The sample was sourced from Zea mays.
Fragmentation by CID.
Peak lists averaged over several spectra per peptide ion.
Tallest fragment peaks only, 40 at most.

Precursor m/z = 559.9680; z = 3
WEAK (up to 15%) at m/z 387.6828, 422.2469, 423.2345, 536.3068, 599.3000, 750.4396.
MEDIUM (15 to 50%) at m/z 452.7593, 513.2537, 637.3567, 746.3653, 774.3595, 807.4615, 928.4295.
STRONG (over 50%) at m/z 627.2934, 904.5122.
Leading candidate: RVPC[+57.0215]NFPGLTITFR (0.99)
Mods: carbamidomethylation on C4 | Molecular formula: C76H120N22O19S | Residues the ladder does not order: R1-C4, I11-R14
Ions assigned: y4 at 536.3068; y5 at 637.3567; y6 at 750.4396; y7 at 807.4615; y8 at 904.5122; y8++ at 452.7593; b4 at 513.2537; b5 at 627.2934; b6 at 774.3595; b6++ at 387.6828; b8 at 928.4295; a5 at 599.3000; a6 at 746.3653